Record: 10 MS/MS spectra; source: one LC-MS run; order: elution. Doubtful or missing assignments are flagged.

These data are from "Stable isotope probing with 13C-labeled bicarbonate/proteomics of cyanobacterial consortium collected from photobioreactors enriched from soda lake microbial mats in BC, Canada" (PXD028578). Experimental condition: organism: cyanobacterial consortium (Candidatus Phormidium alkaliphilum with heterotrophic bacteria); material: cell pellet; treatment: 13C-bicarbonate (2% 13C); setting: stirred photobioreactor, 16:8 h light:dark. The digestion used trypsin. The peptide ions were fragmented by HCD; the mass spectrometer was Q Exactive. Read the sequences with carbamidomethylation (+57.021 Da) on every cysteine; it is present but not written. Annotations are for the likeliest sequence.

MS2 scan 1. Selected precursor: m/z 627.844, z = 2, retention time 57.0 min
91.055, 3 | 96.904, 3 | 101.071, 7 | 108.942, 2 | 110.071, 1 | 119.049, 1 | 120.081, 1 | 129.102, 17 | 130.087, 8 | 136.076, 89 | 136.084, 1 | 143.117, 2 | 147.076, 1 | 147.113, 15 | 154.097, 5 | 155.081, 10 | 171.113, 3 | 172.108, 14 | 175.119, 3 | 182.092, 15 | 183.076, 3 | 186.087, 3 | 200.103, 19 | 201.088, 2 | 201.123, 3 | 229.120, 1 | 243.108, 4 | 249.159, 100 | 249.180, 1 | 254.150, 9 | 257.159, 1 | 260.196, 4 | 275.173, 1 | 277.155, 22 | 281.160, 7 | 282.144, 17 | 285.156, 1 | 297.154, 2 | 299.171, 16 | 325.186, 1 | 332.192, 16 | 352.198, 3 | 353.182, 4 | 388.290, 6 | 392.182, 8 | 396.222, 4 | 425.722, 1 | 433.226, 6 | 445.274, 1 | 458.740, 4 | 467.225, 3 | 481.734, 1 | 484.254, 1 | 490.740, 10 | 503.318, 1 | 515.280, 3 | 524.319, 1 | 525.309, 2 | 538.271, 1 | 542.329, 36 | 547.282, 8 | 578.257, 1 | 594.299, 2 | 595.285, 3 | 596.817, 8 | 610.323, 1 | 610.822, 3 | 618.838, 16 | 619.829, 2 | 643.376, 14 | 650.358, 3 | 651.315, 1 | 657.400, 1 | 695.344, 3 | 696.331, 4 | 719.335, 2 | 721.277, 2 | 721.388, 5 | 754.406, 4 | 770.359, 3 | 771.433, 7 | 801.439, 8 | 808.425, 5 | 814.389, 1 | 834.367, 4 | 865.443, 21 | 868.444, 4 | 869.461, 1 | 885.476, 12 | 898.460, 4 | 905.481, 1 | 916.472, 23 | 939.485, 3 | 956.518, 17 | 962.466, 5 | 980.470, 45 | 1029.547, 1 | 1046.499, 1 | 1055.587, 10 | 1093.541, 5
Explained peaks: y1 +K 147.113; y2 +Q 275.173; y3 +G 332.192; y4 +L 445.274; y5 +P 542.329; y6 +T 643.376; y7 +Q 771.433; y8 +N 885.476; y9 +A 956.518; y10 +V 1055.587; b2 +QA 200.103; b3 +V 299.171; b5 +AN 484.254; y1-H2O 129.102; y1-NH3 130.087; y2-H2O 257.159; y5-NH3 525.309; y7-NH3 754.406; y8-NH3 868.444; y9-NH3 939.485; b2-H2O 182.092; b2-NH3 183.076; b3-H2O 281.160; b3-NH3 282.144; b4-H2O 352.198; b4-NH3 353.182; b5-NH3 467.225; b6-H2O 594.299; b6-NH3 595.285; b7-H2O 695.344; b7-NH3 696.331; b9-H2O 905.481; a1 101.071; a2 172.108; precursor-H2O 2+ 618.838; internal-VAN 285.156; internal-PLGQ 396.222
Candidate peptides:
1. QAVANQTPLGQK	99%
Further peaks fit a co-eluting peptide: YLDGSAM(ox)DKLK/2 at m/z 628.81, with y2 260.196; b2 277.155; y3 388.290; b3 392.182; y4 503.318; y5 650.358; y6 721.388; y7 808.425; y8 865.443; y9 980.470

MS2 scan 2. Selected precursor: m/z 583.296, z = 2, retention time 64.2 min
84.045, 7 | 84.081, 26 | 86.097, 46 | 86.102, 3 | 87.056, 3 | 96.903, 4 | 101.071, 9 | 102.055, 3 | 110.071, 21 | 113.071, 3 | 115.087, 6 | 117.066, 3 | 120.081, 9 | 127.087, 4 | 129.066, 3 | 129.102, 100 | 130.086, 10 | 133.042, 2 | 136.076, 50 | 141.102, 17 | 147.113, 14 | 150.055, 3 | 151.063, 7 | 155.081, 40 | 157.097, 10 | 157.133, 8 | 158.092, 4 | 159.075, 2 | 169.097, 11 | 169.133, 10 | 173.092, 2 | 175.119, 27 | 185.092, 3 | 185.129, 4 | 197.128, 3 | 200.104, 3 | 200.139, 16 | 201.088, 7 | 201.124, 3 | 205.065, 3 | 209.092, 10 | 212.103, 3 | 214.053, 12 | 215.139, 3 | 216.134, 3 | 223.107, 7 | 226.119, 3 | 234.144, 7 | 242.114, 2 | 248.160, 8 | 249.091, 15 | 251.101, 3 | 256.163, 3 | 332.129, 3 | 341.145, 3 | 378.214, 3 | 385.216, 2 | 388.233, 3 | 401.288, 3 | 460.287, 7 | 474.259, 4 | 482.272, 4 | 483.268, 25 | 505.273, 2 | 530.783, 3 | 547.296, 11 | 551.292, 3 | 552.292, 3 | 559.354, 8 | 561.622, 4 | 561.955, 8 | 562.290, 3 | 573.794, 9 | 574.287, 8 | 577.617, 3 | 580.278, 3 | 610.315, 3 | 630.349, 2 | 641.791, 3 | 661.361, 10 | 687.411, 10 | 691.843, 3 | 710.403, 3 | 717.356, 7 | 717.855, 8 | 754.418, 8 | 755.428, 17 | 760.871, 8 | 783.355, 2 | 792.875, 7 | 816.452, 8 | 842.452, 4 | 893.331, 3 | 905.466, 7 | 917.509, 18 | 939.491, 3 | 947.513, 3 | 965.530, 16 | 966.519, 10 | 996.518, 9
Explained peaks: y1 +R 175.119; y4 +TAL 460.287; y5 +V 559.354; y6 +Q 687.411; y7 +E 816.452; y8 +T 917.509; b2 +TM(ox) 249.091; y1-NH3 158.092; b2-CH4SO 185.092; b3-H2O 332.129; precursor-H2O 2+ 574.287; E-H2O immonium 84.045; L/I immonium 86.097; Q immonium 101.071; E immonium 102.055
Candidate peptides:
1. TM(ox)TEQVTALR	99%

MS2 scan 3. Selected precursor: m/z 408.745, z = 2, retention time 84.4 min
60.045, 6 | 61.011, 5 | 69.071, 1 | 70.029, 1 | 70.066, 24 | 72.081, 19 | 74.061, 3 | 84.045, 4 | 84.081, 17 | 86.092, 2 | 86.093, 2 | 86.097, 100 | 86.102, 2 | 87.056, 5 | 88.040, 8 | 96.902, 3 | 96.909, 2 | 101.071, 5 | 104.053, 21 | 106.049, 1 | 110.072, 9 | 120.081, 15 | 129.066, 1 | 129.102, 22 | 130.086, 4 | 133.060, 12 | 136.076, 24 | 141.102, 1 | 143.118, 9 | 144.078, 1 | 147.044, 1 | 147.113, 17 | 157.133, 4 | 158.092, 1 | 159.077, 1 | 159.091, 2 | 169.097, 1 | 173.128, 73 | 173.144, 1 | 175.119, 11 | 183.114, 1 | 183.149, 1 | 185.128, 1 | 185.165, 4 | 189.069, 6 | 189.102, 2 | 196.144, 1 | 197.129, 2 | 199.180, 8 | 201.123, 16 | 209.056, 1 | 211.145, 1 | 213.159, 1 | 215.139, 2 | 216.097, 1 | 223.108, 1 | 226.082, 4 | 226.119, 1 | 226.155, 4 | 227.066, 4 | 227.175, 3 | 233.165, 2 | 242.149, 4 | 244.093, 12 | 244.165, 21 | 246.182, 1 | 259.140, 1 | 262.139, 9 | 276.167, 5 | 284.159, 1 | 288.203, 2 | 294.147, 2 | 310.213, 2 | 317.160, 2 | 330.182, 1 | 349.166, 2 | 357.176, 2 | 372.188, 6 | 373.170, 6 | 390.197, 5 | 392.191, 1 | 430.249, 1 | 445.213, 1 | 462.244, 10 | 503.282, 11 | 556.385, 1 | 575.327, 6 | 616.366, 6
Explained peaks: y1 +K 147.113; y2 +D 262.139; y3 +Q 390.197; y4 +L 503.282; y5 +L 616.366; b2 +LS 201.123; y1-H2O 129.102; y1-NH3 130.086; y3-H2O 372.188; y3-NH3 373.170; b2-H2O 183.114; a2 173.128; internal-LL-CO 199.180; internal-QD-CO 216.097; internal-LL 227.175; internal-LQ 242.149; internal-QD 244.093; internal-LQD 357.176; S immonium 60.045; Q-NH3 immonium 84.045; K-NH3 immonium 84.081; L/I immonium 86.097; D immonium 88.040; Q immonium 101.071
Candidate peptides:
1. LSLLQDK	50%
2. ISLLQDK	50%

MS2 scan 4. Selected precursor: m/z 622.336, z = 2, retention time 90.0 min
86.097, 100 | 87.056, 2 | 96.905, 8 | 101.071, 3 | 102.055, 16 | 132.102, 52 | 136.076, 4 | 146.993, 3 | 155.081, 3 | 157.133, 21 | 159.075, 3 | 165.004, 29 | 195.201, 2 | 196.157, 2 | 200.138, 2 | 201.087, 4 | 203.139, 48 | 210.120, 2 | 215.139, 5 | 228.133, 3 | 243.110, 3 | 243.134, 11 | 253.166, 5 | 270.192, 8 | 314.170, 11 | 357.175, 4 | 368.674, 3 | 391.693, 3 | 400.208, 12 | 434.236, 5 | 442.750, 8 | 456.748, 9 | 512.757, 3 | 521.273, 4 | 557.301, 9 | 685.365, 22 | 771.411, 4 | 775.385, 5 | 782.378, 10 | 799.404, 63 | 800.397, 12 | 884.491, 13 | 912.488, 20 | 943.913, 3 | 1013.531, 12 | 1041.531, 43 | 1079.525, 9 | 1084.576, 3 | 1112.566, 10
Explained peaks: y1 +I 132.102; y2 +A 203.139; b2 +IR 270.192; b5 +TGE 557.301; b6 +Q 685.365; b7 +N 799.404; b7 2+ 400.208; b8 +L 912.488; b8 2+ 456.748; b9 +E 1041.531; b9 2+ 521.273; b10 +A 1112.566; y3-H2O 314.170; b2-NH3 253.166; b7-NH3 782.378; b7-NH3 2+ 391.693; b9-NH3 2+ 512.757; a7 771.411; a8 884.491; a9 1013.531; a10 1084.576; internal-TG 159.075; internal-NL-CO 200.138; internal-EA 201.087; internal-LE-CO 215.139; internal-NL 228.133; internal-QN 243.110; internal-LE 243.134; internal-NLE 357.175; L/I immonium 86.097; N immonium 87.056; Q immonium 101.071; E immonium 102.055
Candidate peptides:
1. IRTGEQNLEAI	99%

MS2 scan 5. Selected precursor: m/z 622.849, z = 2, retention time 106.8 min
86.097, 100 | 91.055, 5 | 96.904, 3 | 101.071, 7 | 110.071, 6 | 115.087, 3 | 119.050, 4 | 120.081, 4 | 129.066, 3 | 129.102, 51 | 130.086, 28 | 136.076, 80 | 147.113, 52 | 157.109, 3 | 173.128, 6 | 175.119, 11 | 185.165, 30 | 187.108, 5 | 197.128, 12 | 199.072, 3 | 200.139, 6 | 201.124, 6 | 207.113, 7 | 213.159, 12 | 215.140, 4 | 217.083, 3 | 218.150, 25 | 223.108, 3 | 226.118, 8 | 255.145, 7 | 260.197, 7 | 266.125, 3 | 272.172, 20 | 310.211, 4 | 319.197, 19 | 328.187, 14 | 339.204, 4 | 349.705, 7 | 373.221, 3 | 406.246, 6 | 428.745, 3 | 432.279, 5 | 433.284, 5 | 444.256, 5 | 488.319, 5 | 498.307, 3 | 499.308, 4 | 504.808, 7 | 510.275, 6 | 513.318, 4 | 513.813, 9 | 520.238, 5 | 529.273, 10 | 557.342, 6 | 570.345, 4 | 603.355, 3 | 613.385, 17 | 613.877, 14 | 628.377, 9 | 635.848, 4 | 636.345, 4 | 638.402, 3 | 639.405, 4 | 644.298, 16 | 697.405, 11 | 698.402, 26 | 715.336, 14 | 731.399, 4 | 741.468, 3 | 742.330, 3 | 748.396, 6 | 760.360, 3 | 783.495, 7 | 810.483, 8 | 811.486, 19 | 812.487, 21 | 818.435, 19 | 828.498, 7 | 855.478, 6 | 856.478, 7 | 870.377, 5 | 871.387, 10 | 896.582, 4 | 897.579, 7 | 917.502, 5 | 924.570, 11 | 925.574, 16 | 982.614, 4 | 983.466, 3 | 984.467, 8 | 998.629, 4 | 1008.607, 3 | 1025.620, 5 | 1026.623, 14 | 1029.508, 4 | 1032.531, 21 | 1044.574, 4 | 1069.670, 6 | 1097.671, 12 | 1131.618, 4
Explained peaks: y1 +R 175.119; y4 +TIV 488.319; y6 +QD 731.399; y7 +S 818.435; y8 +V 917.502; y9 +D 1032.531; b2 +LV 213.159; b3 +D 328.187; y1-H2O 157.109; a2 185.165; L/I immonium 86.097; Q immonium 101.071
Candidate peptides:
1. LVDVSQDTIVR	99%
Further peaks fit a co-eluting peptide: RVEIAQILTAK/2 at m/z 621.38, with y1 147.113; y2 218.150; y3 319.197; y4 432.279; b4 498.307; b7 810.483

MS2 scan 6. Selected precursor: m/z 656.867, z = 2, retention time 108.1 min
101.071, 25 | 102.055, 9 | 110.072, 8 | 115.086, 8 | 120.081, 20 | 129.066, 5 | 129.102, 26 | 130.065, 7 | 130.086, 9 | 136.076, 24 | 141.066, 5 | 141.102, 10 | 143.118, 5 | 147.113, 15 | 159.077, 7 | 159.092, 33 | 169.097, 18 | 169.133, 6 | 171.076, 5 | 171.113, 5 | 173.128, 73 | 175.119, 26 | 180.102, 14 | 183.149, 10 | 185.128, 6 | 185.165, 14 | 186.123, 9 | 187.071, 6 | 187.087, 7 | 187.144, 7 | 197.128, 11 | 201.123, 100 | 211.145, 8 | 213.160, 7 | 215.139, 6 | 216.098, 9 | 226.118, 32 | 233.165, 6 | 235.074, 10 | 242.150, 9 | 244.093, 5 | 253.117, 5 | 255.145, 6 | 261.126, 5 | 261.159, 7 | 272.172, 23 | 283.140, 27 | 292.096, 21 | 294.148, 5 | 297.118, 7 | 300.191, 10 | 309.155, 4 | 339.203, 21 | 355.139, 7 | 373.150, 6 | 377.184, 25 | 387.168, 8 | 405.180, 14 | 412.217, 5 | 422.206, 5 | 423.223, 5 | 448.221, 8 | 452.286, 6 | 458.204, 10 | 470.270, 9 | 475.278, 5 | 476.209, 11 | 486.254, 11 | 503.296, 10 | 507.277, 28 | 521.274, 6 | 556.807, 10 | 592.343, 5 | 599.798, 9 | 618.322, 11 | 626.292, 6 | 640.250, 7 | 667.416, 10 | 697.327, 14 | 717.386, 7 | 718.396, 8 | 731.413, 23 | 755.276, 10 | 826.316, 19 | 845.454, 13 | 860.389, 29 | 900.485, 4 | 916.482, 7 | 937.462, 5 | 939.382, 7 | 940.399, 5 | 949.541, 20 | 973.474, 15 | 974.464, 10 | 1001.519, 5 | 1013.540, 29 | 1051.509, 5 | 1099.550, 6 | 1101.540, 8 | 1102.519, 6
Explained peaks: y1 +K 147.113; y2 +M(ox) 294.148; y3 +Q 422.206; y4 +V 521.274; y6 +PL 731.413; y7 +N 845.454; y8 +A 916.482; y9 +P 1013.540; y9 2+ 507.277; y10 2+ +V 556.807; b2 +TV 201.123; b3 +V 300.191; y1-H2O 129.102; y1-NH3 130.086; y3-NH3 405.180; y6-CH4SO 667.416; y9-CH4SO 949.541; y9-CH4SO 2+ 475.278; a2 173.128; internal-PAN 283.140; internal-PANPLV 592.343; Q immonium 101.071
Candidate peptides:
1. TVVPANPLVQM(ox)K	99%

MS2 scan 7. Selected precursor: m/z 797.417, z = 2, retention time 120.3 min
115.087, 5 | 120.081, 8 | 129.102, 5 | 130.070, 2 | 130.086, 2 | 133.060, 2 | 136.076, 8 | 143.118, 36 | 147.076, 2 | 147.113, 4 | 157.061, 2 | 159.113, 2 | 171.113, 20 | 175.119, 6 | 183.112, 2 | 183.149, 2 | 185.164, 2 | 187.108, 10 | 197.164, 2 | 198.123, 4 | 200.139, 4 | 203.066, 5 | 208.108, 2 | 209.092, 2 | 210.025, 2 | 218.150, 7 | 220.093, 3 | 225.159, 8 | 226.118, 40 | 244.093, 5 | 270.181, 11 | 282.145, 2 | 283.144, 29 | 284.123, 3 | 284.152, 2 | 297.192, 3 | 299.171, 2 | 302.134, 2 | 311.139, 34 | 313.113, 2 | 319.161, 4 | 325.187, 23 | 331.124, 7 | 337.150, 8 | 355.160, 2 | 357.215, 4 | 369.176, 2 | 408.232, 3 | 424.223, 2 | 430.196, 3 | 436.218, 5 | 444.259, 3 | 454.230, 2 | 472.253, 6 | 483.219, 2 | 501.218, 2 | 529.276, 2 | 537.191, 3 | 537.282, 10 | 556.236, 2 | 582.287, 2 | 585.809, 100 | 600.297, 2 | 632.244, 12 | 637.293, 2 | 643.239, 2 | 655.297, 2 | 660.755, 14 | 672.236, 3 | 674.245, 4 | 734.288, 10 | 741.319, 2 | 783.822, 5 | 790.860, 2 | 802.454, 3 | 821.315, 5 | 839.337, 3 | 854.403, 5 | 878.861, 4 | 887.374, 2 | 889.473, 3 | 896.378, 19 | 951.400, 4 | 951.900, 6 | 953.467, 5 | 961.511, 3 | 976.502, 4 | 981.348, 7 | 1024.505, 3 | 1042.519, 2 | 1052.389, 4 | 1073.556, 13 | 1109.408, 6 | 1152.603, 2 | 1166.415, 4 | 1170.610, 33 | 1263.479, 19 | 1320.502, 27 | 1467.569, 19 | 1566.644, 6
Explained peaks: y1 +K 147.113; y2 +A 218.150; y11 889.473; y12 +S 976.502; y13 +P 1073.556; y13 2+ 537.282; y14 +P 1170.610; y14 2+ 585.809; b2 +YF 311.139; b3 +I 424.223; y1-H2O 129.102; y1-NH3 130.086; y2-H2O 200.139; y14-H2O 1152.603; a2 283.144; internal-GIV 270.181; internal-PPS 282.145; internal-PPSS 369.176; internal-PPSSGG 483.219; F immonium 120.081; Y immonium 136.076
Candidate peptides:
1. YFIPPSSGGSGGGIVAK	99%

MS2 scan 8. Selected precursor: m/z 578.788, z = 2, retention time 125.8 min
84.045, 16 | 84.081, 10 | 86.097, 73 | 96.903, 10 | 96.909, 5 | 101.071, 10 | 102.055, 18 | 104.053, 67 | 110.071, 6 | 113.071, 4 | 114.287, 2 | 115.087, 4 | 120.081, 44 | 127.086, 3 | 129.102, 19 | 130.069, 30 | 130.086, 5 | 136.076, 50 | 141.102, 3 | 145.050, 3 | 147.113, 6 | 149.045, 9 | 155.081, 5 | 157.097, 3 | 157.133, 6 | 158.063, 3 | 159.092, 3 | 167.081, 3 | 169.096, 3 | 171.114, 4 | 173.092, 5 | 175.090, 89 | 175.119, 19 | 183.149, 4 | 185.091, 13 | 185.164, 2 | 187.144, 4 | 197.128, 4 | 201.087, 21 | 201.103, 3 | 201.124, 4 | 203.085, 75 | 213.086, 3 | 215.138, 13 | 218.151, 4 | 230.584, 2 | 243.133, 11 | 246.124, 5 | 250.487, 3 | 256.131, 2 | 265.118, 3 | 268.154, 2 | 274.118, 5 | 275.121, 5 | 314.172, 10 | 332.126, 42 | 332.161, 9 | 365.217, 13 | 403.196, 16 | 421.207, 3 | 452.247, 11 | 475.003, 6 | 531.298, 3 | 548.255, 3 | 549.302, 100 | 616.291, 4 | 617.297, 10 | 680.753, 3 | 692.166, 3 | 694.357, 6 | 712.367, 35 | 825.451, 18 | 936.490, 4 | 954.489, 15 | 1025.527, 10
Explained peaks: y1 +K 147.113; y2 +A 218.151; y3 +F 365.217; y4 +S 452.247; y5 +P 549.302; y6 +Y 712.367; y7 +L 825.451; y8 +E 954.489; y9 +A 1025.527; b2 +MA 203.085; b3 +E 332.126; y1-H2O 129.102; y1-NH3 130.086; y2-NH3 201.124; y5-H2O 531.298; y6-H2O 694.357; y8-H2O 936.490; a2 175.090; internal-PS-CO 157.097; internal-PS-H2O 167.081; internal-AE-CO 173.092; internal-PS 185.091; internal-AE 201.087; internal-EL-CO 215.138; internal-EL 243.133; internal-AEL 314.172; internal-PSF 332.161; internal-PSFA 403.196; E-H2O immonium 84.045; K-NH3 immonium 84.081; L/I immonium 86.097; E immonium 102.055; M immonium 104.053; F immonium 120.081; Y immonium 136.076
Candidate peptides:
1. MAELYPSFAK	99%

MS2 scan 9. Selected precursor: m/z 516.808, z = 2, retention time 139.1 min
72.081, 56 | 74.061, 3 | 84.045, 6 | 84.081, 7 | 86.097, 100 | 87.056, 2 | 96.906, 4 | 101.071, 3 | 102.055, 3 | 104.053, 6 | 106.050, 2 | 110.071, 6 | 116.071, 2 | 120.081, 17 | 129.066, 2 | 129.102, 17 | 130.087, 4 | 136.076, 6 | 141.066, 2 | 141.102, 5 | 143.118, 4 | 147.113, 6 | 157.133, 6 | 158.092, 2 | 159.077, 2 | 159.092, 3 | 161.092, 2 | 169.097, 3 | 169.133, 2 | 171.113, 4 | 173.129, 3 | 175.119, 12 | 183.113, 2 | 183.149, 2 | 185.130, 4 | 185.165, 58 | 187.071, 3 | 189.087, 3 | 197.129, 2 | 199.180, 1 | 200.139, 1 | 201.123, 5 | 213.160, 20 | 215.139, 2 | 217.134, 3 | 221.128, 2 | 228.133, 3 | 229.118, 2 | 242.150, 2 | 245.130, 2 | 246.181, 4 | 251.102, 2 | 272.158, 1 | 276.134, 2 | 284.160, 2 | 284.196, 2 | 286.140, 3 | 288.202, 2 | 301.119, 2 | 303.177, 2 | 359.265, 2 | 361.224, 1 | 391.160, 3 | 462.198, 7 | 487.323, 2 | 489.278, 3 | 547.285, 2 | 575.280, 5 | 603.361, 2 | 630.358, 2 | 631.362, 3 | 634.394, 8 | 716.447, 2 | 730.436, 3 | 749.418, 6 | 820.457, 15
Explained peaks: y1 +K 147.113; y2 +V 246.181; y3 +I 359.265; y5 +GA 487.323; y6 +F 634.394; y7 +D 749.418; y8 +A 820.457; b2 +VL 213.160; b3 +A 284.196; y1-H2O 129.102; y1-NH3 130.087; a2 185.165; internal-GA-CO 101.071; internal-GA 129.066; internal-LA-CO 157.133; internal-AD-CO 159.077; internal-LA 185.130; internal-AD 187.071; internal-GAI 242.150; internal-FGA 276.134; internal-ADFG 391.160; V immonium 72.081; K-NH3 immonium 84.081; L/I immonium 86.097; F immonium 120.081
Candidate peptides:
1. VLADFGAIVK	99%

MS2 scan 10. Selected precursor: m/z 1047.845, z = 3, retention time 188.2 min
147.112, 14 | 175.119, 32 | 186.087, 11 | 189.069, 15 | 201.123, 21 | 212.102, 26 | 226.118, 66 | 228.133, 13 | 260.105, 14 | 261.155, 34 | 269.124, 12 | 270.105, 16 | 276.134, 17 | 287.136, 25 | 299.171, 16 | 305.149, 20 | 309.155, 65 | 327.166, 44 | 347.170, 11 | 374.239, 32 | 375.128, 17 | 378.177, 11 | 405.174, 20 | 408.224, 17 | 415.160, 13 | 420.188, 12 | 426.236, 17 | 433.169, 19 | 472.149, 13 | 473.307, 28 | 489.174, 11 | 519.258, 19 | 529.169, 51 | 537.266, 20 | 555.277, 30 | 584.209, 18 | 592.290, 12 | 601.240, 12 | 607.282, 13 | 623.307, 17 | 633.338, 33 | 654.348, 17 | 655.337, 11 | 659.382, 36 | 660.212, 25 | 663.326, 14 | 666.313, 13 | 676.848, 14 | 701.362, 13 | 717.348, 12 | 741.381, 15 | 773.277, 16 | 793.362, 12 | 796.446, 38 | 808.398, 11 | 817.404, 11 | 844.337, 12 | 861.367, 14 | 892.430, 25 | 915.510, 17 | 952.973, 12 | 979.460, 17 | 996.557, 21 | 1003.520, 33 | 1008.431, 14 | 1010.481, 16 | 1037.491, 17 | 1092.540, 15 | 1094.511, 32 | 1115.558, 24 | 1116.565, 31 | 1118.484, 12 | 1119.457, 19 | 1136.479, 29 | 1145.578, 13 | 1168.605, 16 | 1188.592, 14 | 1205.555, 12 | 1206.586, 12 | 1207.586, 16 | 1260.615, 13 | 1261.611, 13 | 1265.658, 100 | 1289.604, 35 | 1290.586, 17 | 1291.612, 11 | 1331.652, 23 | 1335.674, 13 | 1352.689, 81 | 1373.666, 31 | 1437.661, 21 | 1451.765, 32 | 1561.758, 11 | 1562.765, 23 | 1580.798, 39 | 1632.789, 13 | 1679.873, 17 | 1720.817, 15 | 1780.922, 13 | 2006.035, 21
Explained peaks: y1 +K 147.112; y2 +N 261.155; y3 +I 374.239; y4 +V 473.307; y5 +W 659.382; y6 +H 796.446; y8 +TV 996.557; y10 +GD 1168.605; y11 +P 1265.658; y11 2+ 633.338; y12 +S 1352.689; y12 2+ 676.848; y13 +V 1451.765; b2 +MG 189.069; b3 +A 260.105; b4 +D 375.128; b5 +N 489.174; b9 861.367; b10 +F 1008.431; y12-NH3 1335.674; b5-NH3 472.149; b6-NH3 529.169; b7-NH3 660.212; b9-NH3 844.337; b11-H2O 1119.457; internal-PGD 270.105; internal-PQT-H2O 309.155; internal-PQT 327.166; internal-PQTV 426.236; internal-PGDTVH 607.282
Candidate peptides:
1. MGADNGMLAFEPQTVQVSPGDTVHWVINK	99%